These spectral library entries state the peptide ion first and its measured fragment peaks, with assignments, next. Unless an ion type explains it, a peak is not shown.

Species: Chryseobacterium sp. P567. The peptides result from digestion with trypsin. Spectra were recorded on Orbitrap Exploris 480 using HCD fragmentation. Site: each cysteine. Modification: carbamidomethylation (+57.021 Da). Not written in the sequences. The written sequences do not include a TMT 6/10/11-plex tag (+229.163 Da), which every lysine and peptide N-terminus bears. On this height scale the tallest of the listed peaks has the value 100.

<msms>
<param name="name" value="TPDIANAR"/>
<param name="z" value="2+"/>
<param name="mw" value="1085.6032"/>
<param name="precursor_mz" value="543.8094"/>
<Mz>112.0868 158.0923 175.1189 186.0872 213.0868 229.1295 230.1701 246.1559 299.1718 303.2230 326.1707 331.2178 343.1725 360.1993 397.2090 414.2079 431.2362 511.2512 527.2938 534.8040 582.2870 656.3815 659.3459 699.4250 727.4186 739.3746 756.3992 841.4604</Mz>
<i>9 18 55 12 9 12 73 10 4 38 7 68 12 3 4 5 10 4 3 22 4 35 8 4 32 8 100 25</i>
<ion>"imm. R-NH3" "y(1)-NH3" "y(1)" "int(AN)" "int(PD)" "y(2)-NH3" "cleaved tag" "y(2)" "int(IAN)" "a(1)" "int(PDI)" "b(1)" "y(3)-NH3" "y(3)" "int(PDIA)" "y(4)-NH3" "y(4)" "int(PDIAN)" "y(5)-NH3" "prec-H2O++" "int(PDIANA)" "b(4)" "y(6)" "a(5)" "b(5)" "y(7)-NH3" "y(7)" "b(6)"</ion>
</msms>
Chance of being right: 99%

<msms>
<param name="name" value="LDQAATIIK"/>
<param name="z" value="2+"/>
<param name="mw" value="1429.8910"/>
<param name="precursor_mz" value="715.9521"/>
<Mz>230.1698 315.2588 343.2539 376.2753 458.2805 489.3590 558.3442 586.3389 602.4429 629.3829 657.3761 700.4195 703.4902 706.9470 728.4120 774.5256 811.4486 829.4596 845.5638 914.5485 924.5333 942.5438 956.5973 973.6223 1055.6281 1088.6493</Mz>
<i>100 21 31 95 88 42 6 30 20 10 33 7 30 21 31 31 11 37 23 5 16 34 9 39 29 27</i>
<ion>"cleaved tag" "a(1)" "b(1)" "y(1)" "b(2)" "y(2)" "a(3)" "b(3)" "y(3)" "a(4)" "b(4)" "a(5)" "y(4)" "prec-H2O++" "b(5)" "y(5)" "b(6)-H2O" "b(6)" "y(6)" "a(7)" "b(7)-H2O" "b(7)" "y(7)-NH3" "y(7)" "b(8)" "y(8)"</ion>
</msms>
Chance of being right: 99%